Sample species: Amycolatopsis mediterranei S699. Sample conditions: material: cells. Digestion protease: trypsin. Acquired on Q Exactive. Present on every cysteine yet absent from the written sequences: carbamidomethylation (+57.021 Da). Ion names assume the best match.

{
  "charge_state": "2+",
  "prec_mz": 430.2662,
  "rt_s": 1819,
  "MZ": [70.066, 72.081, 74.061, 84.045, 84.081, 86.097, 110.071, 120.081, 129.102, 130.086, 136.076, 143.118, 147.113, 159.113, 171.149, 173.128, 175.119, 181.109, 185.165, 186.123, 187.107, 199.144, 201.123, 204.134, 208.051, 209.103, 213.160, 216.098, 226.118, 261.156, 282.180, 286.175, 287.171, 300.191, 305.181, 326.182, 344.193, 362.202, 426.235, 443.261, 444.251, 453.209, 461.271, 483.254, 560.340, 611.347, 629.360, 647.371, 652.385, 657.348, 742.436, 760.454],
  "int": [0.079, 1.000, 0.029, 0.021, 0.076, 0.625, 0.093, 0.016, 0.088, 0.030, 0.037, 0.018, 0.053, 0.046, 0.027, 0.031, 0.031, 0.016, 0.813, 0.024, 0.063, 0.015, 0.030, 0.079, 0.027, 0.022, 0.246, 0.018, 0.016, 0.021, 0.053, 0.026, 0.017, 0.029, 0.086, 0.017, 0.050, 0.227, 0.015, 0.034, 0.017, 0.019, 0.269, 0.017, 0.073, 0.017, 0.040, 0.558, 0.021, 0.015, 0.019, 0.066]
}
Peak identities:
* 72.08 = V immonium
* 74.06 = T immonium
* 84.08 = K-NH3 immonium
* 86.10 = L/I immonium
* 129.10 = y1-H2O
* 130.09 = y1-NH3
* 147.11 = y1
* 171.15 = int(VV-CO)
* 173.13 = int(LS-CO)
* 185.17 = a2
* 186.12 = y2-H2O
* 187.11 = y2-NH3
* 199.14 = int(VV)
* 201.12 = int(LS)
* 204.13 = y2
* 213.16 = b2
* 216.10 = int(GTG)
* 282.18 = b3-H2O
* 286.18 = int(SVV)
* 287.17 = y3-H2O
* 300.19 = b3
* 305.18 = y3
* 344.19 = y4-H2O
* 362.20 = y4
* 443.26 = y5-H2O
* 461.27 = y5
* 560.34 = y6
* 629.36 = y7-H2O
* 647.37 = y7
* 760.45 = y8
Peptide matches:
- VLSVVGTGK 99%
Mods: none
Theoretical neutral mass: 858.5175 Da
Precursor error: +0.4 ppm
Share of listed intensity explained: 89%
Bonds covered: 8 of 8
Taxon: Amycolatopsis mediterranei
Observed mass: 858.518 Da
Stretches of unproven order: none